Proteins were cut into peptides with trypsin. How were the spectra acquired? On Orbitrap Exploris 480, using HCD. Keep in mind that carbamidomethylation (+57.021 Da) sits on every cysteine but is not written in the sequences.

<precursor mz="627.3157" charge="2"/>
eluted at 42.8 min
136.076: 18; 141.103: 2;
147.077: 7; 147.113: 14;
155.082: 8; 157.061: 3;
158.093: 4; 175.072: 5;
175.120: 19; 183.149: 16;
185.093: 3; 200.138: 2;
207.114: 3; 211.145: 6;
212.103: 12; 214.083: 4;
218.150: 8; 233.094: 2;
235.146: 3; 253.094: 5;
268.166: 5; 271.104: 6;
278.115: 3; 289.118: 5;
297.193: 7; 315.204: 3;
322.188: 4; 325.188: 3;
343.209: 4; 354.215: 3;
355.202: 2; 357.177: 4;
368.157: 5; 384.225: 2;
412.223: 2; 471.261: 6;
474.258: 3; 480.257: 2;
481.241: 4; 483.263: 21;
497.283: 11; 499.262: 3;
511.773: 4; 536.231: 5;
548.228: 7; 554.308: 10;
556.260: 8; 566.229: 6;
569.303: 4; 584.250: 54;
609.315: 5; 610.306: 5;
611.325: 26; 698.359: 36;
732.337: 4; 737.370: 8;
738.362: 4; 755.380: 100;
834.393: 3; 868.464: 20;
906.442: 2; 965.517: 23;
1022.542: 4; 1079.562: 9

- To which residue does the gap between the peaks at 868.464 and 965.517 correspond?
  It works out to 97.053, which fits proline (P) (residue mass 97.053).

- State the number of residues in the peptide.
  A total of 15 residues.

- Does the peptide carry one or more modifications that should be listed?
  No.

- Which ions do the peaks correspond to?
  175.120  y1 +R
343.209  y3 +PA
497.283  y5 +PG
554.308  y6 +G
611.325  y7 +G
698.359  y8 +S
755.380  y9 +G
868.464  y10 +L
965.517  y11 +P
483.263  y11²⁺
1022.542  y12 +G
511.773  y12²⁺
1079.562  y13 +G
175.072  b2 +SS
289.118  b4 +GG
158.093  y1-NH3
480.257  y5-NH3
737.370  y9-H2O
474.258  y11-H2O²⁺
157.061  b2-H2O
214.083  b3-H2O
271.104  b4-H2O
368.157  b5-H2O
481.241  b6-H2O
147.077  a2
155.082  internal GP
183.149  internal PL-CO
211.145  internal PL
212.103  internal GGP
268.166  internal GPL
325.188  internal GGPL
412.223  internal PLGSG

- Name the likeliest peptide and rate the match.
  {"SSGGPLGSGGPGPAR": "99%"}

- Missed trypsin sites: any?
  None were missed.

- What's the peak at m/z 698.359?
  Identity of m/z 698.359: y8 - the last 8 residues (SGGPGPAR), charge 1+.

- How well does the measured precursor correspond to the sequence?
  m/z calculated: 627.3153. Resulting error: +0.7 ppm.

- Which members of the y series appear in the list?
  y1, y3, y5, y6, y7, y8, y9, y10, y11, y12 and y13.